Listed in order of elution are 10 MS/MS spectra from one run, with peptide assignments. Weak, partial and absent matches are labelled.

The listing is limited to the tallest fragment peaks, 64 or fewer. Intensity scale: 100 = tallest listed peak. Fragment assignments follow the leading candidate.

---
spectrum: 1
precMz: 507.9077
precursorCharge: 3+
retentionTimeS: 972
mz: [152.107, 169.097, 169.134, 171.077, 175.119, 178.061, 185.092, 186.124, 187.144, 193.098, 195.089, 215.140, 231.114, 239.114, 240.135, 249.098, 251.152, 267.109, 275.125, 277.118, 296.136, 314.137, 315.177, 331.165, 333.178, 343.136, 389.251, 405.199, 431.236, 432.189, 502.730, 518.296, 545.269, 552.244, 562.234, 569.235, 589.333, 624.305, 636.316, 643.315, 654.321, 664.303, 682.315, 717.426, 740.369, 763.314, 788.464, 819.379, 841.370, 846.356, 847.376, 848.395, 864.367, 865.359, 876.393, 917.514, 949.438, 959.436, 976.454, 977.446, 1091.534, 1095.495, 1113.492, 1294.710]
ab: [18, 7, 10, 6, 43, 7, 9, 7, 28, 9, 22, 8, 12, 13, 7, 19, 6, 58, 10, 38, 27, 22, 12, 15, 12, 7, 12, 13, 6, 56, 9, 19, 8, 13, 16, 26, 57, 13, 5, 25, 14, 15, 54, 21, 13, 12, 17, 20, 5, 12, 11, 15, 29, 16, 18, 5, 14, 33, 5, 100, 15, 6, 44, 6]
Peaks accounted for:
- 432.189: y3 +HEF
- 545.269: y4 +I
- 976.454: y8
- 1113.492: y9 +H
- 215.140: b2 +LT
- 977.446: b9
- 277.118: y2-18
- 1095.495: y9-18
- 959.436: b9-18
- 187.144: a2
- 296.136: int(TGH)
Ranked matches:
  LTGHHETSNIHEF 55%
Observed mass: 1520.701 Da

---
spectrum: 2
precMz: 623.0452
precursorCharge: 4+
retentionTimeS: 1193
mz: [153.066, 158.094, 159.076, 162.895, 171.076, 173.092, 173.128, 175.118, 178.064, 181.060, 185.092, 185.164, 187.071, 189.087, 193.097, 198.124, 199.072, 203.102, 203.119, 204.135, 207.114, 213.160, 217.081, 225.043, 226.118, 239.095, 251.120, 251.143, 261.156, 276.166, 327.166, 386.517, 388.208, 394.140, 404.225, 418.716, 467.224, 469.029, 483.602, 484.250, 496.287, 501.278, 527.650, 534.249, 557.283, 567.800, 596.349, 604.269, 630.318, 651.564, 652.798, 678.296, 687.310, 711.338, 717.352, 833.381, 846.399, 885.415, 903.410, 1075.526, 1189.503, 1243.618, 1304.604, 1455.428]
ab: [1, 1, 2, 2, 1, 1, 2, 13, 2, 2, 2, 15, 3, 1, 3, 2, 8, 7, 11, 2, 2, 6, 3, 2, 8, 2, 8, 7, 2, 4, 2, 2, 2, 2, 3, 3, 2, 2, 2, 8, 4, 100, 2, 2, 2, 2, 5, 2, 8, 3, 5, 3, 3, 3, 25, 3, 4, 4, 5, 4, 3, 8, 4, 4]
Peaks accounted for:
- 175.118: y1 +R
- 276.166: y2 +T
- 404.225: y3 +Q
- 501.278: y4 +P
- 251.143: y4^2+
- 630.318: y5 +E
- 717.352: y6 +S
- 846.399: y7 +E
- 903.410: y8 +G
- 213.160: b2 +VI
- 158.094: y1-17
- 484.250: y4-17
- 885.415: y8-18
- 678.296: b13-17^2+
- 185.164: a2
- 159.076: int(TG)
- 187.071: int(GE)
- 189.087: int(ES-28)
- 198.124: int(PQ-28)
- 199.072: int(ES-18)
- 217.081: int(ES)
- 226.118: int(PQ)
- 327.166: int(PQT)
Ranked matches:
  VISSHGC[Carbamidomethyl]KVDN[Deamidated]SSLTGESEPQTR 85%
Chemical formula: C100H165N31O41S
Bonds covered: 9 of 22
Observed mass: 2488.152 Da
Stretches of unproven order: V1-I2, S3-T15

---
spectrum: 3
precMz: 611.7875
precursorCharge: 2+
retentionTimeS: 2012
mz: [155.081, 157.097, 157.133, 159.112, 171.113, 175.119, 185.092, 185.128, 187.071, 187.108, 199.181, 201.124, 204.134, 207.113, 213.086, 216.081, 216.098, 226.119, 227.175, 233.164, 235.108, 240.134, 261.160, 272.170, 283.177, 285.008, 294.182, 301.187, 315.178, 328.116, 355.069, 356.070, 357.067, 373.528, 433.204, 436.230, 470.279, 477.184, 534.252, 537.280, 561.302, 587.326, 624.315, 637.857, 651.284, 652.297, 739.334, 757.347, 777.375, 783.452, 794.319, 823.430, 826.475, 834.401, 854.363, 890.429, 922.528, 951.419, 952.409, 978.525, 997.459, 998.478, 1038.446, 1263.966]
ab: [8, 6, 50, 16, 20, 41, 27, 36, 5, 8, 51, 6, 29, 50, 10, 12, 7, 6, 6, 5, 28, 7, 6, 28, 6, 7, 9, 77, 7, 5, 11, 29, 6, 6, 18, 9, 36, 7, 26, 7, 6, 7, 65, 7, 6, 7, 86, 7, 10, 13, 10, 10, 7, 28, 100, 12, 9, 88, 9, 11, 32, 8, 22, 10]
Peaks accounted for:
- 175.119: y1 +R
- 436.230: y3 +NF
- 537.280: y4 +T
- 624.315: y5 +S
- 739.334: y6 +D
- 854.363: y7 +D
- 951.419: y8 +P
- 1038.446: y9 +S
- 185.128: b2 +AL
- 157.133: a2
- 328.116: int(PDD)
Ranked matches:
  ALSPDDSTNFR 99%
Chemical formula: C51H79N15O20
Bonds covered: 8 of 10
Observed mass: 1221.560 Da
Specificity: one end was not made by the enzyme
Stretches of unproven order: A1-L2, N9-F10

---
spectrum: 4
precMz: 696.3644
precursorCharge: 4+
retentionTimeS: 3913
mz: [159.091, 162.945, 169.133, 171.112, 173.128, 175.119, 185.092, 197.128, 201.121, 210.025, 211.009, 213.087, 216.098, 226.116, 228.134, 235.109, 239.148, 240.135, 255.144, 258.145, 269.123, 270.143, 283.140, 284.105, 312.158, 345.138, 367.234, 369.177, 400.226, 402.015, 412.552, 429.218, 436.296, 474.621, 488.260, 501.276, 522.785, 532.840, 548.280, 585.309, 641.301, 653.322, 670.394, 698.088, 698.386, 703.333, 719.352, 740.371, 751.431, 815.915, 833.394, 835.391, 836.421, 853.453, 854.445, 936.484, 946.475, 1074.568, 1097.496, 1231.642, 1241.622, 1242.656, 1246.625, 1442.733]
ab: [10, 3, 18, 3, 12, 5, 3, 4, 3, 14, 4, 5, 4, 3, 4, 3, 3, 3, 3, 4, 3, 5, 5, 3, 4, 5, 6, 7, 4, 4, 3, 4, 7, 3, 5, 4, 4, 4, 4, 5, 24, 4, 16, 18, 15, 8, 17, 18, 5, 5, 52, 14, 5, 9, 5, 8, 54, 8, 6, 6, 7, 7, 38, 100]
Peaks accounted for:
- 175.119: y1 +R
- 400.226: y4 +AGP
- 501.276: y5 +T
- 719.352: y7 +SM
- 833.394: y8 +N
- 946.475: y9 +L
- 1074.568: y10 +K
- 1246.625: y12 +GD
- 1442.733: y14 +PV
- 429.218: b4
- 641.301: b6 +PD
- 740.371: b7 +V
- 853.453: b8 +L
- 854.445: b18^2+
- 255.144: y2-17
- 836.421: b8-17
- 936.484: b9-18
- 548.280: b11-17^2+
- 169.133: int(VP-28)
- 185.092: int(PD-28)
- 197.128: int(VP)
- 213.087: int(PD)
- 216.098: int(SQ)
- 228.134: int(LN)
- 312.158: int(PDV)
- 369.177: int(PVGD)
Ranked matches:
  GSQRPDVLTTGAGVPVGDKLNSMTAGPR isolated at M+1 90%
Chemical formula: C116H197N37O40S
Bonds covered: 13 of 27
Observed mass: 2781.428 Da (M+1 peak)
Stretches of unproven order: G1-R4, P5-D6, T9-V14, P15-V16, G17-D18, S22-M23, A25-P27

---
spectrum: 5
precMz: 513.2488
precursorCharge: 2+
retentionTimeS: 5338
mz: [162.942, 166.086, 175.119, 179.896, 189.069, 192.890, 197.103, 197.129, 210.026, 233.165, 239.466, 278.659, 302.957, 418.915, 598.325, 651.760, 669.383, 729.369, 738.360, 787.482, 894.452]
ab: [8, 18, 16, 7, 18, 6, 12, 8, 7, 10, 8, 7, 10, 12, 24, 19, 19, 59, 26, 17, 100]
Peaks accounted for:
- 166.086: y1 +F
- 738.360: y6
- 894.452: y8 +GV
- 189.069: b2 +MG
- 729.369: b7
Ranked matches:
  MGVGRLDMF 99%
Chemical formula: C44H72N12O12S2
Bonds covered: 5 of 8
Observed mass: 1024.483 Da
Specificity: one end was not made by the enzyme
Stretches of unproven order: G4-D7

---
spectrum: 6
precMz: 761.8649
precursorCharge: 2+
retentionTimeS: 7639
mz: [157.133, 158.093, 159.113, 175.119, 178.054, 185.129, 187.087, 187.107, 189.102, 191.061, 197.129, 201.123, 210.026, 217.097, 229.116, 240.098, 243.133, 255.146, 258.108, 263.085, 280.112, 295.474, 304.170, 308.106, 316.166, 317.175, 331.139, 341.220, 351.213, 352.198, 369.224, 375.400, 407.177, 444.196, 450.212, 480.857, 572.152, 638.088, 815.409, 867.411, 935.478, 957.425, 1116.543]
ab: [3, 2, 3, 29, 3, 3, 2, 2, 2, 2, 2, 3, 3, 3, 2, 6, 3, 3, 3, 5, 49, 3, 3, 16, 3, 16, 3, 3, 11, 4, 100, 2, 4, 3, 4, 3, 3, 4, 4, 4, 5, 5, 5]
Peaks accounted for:
- 175.119: y1 +R
- 369.224: y3 +PP
- 815.409: y7
- 1116.543: y10 +GLM
- 308.106: b2 +C[Carbamidomethyl]F
- 407.177: b3 +V
- 158.093: y1-17
- 255.146: y2-17
- 351.213: y3-18
- 352.198: y3-17
- 280.112: a2
- 201.123: int(ID-28)
- 229.116: int(ID)
Ranked matches:
  C[Carbamidomethyl]FVGLMSMIDPPR 50%
Observed mass: 1521.715 Da

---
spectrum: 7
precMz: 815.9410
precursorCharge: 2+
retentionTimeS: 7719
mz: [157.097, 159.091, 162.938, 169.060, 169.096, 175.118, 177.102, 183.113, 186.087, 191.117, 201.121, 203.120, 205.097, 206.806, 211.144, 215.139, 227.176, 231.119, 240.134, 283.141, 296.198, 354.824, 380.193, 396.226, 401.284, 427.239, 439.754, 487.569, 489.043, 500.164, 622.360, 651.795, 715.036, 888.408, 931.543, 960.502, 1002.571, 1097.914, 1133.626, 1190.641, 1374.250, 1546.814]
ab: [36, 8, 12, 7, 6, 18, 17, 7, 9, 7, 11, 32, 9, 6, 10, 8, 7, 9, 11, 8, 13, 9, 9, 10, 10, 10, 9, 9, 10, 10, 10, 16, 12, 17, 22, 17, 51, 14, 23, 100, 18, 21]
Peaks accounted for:
- 175.118: y1 +R
- 401.284: y3 +LL
- 931.543: y8
- 1002.571: y9 +A
- 1133.626: y10 +M
- 1190.641: y11 +G
- 157.097: b2 +GV
Ranked matches:
  GVGQVGMAC[Carbamidomethyl]AVSILLR 90%
Chemical formula: C69H123N21O20S2
Bonds covered: 7 of 15
Observed mass: 1629.867 Da
Specificity: one end was not made by the enzyme
Stretches of unproven order: G1-V2, G3-V5, C9-I13

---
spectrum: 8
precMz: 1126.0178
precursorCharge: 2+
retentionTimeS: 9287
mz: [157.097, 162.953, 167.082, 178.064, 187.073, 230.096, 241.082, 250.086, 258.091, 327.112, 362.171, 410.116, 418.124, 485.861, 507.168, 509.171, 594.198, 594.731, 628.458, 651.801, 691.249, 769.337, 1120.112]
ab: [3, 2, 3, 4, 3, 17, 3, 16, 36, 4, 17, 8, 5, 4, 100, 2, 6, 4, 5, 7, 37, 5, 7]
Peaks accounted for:
- 250.086: y2 +C[Carbamidomethyl]A
- 410.116: y3 +C[Carbamidomethyl]
- 507.168: y4 +P
- 594.198: y5 +S
- 691.249: y6 +P
- 362.171: b3 +FVD
- 157.097: int(GV)
- 230.096: int(PC[Carbamidomethyl]-28)
- 258.091: int(PC[Carbamidomethyl])
Ranked matches:
  FVDVLGLEDESLSGVPSPC[Carbamidomethyl]C[Carbamidomethyl]A 90%
Chemical formula: C96H151N23O35S2
Bonds covered: 6 of 20
Observed mass: 2250.021 Da
Specificity: one end was not made by the enzyme
Stretches of unproven order: F1-D3, V4-V15, C20-A21

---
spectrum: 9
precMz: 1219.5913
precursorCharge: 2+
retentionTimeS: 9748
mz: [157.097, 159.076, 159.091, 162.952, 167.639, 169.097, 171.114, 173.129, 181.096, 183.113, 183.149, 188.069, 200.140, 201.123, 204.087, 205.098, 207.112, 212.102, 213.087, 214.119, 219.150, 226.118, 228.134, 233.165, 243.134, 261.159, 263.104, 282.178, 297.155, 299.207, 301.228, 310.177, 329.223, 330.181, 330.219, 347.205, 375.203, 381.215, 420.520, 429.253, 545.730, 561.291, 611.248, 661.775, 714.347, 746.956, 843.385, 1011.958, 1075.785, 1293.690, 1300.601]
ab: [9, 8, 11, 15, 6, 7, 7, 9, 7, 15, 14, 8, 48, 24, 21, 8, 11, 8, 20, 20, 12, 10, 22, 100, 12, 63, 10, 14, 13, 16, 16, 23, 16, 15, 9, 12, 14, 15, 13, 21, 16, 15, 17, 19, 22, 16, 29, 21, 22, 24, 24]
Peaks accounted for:
- 310.177: y2 +KY
- 381.215: y3 +A
- 714.347: y6 +DAF
- 843.385: y7 +E
- 1300.601: y11
- 261.159: b2 +LF
- 233.165: a2
- 214.119: int(VGG)
- 228.134: int(GGL)
- 347.205: int(FAK)
Ranked matches:
  LFVGGLSFDTTEQSLEDAFAKY 90%
Chemical formula: C112H164N24O37
Bonds covered: 6 of 21
Observed mass: 2437.168 Da
Specificity: one end was not made by the enzyme
Stretches of unproven order: L1-F2, V3-T11, E12-L15, D17-F19, K21-Y22

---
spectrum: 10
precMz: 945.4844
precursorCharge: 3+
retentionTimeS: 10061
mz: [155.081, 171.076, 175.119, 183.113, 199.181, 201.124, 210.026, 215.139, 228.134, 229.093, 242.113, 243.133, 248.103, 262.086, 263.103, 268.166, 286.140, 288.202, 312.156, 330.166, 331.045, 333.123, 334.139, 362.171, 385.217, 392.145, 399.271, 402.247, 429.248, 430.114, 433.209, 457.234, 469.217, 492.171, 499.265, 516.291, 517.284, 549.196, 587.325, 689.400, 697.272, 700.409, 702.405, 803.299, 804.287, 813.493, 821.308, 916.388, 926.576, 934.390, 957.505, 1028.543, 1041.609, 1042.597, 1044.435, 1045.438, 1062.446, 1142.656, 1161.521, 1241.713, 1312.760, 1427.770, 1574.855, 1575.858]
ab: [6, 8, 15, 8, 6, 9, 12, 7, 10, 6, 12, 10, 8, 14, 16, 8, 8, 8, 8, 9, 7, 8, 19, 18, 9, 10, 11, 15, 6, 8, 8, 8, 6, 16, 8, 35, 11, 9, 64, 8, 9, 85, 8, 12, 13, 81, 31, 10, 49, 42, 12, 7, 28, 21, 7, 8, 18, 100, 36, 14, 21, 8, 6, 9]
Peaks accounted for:
- 175.119: y1 +R
- 288.202: y2 +L
- 402.247: y3 +N
- 516.291: y4 +N
- 587.325: y5 +A
- 700.409: y6 +I
- 813.493: y7 +I
- 926.576: y8 +I
- 1041.609: y9 +D
- 1142.656: y10 +T
- 1241.713: y11 +V
- 1312.760: y12 +A
- 1427.770: y13 +D
- 1574.855: y14 +F
- 262.086: b2 +TC[Carbamidomethyl]
- 333.123: b3 +A
- 549.196: b5 +TD
- 821.308: b8 +TGN
- 934.390: b9 +I
- 1062.446: b10 +Q
- 1161.521: b11 +V
- 385.217: y3-17
- 499.265: y4-17
- 803.299: b8-18
- 804.287: b8-17
- 916.388: b9-18
- 1044.435: b10-18
- 183.113: int(VT-18)
- 201.124: int(VT)
- 228.134: int(NI)
- 229.093: int(NN)
- 263.103: int(FD)
- 286.140: int(DAV)
- 312.156: int(TDI-18)
- 330.166: int(TDI)
- 334.139: int(FDA)
- 362.171: int(VFD)
- 433.209: int(VFDA)
- 1045.438: b10-18 13C
- 1575.858: y14 13C
Ranked matches:
  TC[Carbamidomethyl]ATDTGNIQVVFDAVTDIIIANNLR 99%
Chemical formula: C121H200N34O42S
Bonds covered: 21 of 25
Observed mass: 2833.431 Da
Specificity: one end was not made by the enzyme
Stretches of unproven order: T1-C2, T4-D5, T6-N8

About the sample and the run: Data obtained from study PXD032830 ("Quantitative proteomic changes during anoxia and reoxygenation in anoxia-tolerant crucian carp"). The study asks how the proteome of the anoxia-tolerant crucian carp responds to anoxia and reoxygenation. Brain, heart and liver from fish kept in normoxia, five days of anoxia, or five days of anoxia plus one day of reoxygenation (six fish per group) were analysed by label-free proteomics. Recorded for this sample: organism: Carassius carassius. Enzymatic digestion was performed using trypsin. The peptides were measured on Q Exactive.